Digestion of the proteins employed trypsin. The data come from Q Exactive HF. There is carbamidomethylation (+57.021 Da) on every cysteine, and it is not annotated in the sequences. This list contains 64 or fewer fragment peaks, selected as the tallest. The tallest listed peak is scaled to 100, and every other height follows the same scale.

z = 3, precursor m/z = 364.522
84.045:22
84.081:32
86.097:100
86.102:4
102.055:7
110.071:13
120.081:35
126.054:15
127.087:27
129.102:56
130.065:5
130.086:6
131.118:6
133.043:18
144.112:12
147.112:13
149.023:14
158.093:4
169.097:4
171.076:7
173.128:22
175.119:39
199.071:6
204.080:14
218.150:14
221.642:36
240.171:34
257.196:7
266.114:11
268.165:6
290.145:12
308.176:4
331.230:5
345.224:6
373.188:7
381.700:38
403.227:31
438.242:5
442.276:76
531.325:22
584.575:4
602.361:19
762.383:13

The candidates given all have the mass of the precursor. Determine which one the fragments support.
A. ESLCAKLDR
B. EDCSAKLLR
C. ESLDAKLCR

Answer: A

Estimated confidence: high
Ions assigned:
175.119	y1
290.145	y2
403.227	y3
531.325	y4
602.361	y5
762.383	y6
381.700	y6^2
438.242	y7^2
158.093	y1-NH3
373.188	y6-NH3^2
199.071	b2-H2O
102.055	a1
84.045	imm. E-H2O
84.081	imm. K-NH3
86.097	imm. L/I
133.043	imm. C(cam)